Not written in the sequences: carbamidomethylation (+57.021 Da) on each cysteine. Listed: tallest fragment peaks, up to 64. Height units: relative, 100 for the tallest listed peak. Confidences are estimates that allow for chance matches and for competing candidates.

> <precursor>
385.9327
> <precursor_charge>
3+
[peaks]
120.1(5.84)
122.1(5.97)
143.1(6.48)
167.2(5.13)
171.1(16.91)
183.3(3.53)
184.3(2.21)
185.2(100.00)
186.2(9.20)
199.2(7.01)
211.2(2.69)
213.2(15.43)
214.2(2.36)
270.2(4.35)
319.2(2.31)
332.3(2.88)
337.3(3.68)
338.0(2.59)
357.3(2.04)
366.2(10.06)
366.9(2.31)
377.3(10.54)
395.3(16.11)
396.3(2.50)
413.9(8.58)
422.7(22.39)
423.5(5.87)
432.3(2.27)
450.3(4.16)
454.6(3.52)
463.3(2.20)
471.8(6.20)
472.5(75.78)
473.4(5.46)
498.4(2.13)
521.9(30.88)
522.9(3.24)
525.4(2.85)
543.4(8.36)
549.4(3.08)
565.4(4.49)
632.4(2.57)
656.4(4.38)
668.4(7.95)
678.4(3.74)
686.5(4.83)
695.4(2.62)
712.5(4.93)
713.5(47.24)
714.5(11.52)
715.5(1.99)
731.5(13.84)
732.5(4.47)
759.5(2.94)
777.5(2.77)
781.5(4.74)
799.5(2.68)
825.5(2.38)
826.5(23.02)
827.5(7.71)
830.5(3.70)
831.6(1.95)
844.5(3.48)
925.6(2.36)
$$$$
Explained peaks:
- 167.2: y1-H2O
- 185.2: y1 or a2
- 213.2: b2
- 338.0: y5^2
- 366.2: y6^2
- 377.3: y3-H2O
- 395.3: y3
- 396.3: y3 13C
- 422.7: y7^2
- 472.5: y8^2
- 521.9: y9^2
- 543.4: y4-H2O
- 731.5: y6
- 732.5: y6 13C
- 844.5: y7
Possible peptides:
  LVVLGIR(+10)PIR(+10) (very high)
Modified residues: a heavy SILAC label on R7 and a heavy SILAC label on R10
Formula: C41[13C]12H98N8[15N]8O11
Calculated mass: 1154.7766 Da
Mass error: -0.3 ppm
Protein: Regulator of nonsense transcripts 1 (UPF1, Q92900)
Protein's organism: Homo sapiens
Order not fixed by the main ion series: I6-R7, P8-R10

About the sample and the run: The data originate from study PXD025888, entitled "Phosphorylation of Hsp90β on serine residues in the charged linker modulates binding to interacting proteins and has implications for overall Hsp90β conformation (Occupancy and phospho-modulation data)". Organism of origin: Homo sapiens. Instrument = Orbitrap Fusion. Fragments were measured at unit resolution, so match them within 0.5 m/z.